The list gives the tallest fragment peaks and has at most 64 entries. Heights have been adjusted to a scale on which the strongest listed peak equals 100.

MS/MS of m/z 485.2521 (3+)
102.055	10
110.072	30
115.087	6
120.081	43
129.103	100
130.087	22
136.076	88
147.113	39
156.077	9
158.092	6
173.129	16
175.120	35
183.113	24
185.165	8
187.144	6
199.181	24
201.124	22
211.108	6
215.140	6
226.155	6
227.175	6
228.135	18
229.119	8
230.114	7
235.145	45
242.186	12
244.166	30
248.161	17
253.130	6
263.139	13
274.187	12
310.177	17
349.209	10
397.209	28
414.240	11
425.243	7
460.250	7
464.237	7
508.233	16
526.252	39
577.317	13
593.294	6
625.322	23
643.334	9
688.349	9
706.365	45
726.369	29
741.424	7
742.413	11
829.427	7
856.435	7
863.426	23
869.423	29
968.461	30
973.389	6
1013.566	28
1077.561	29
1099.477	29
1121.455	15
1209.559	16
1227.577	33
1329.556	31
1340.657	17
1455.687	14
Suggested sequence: ILKDEETVESYK 0.99
Formula: C64H104N14O24
Calculated mass: 1452.7348 Da
Precursor mass error: -0.2 ppm
Cleavages seen: 9 of 11
From protein: UV excision repair protein RAD23 (SMACR_02013, A0A8S8ZUM0)
Fragment ions:
- 102.06: immonium E
- 129.10: y1-H2O
- 130.09: y1-NH3
- 136.08: immonium Y
- 147.11: y1
- 199.18: a2
- 227.18: b2
- 310.18: y2
- 397.21: y3
- 526.25: y4
- 625.32: y5
- 726.37: y6
- 829.43: b7
- 1099.48: y9
- 1209.56: y10-H2O
- 1227.58: y10
- 1340.66: y11

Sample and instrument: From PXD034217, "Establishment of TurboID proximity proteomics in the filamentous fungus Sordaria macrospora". The specimen is from Sordaria macrospora. The sample: material: mycelium; medium: Sordaria Westergaard's medium with 50 nM biotin and 40 mg/L arginine; time: 4 days growth; treatment: biotin boost 10 µM, 30 min; extract: biotin affinity purification (Strep-Tactin). Enzyme: trypsin. Note that the instrument was Q Exactive HF. Fragments with a clear isotope pattern were recalculated as singly charged ions.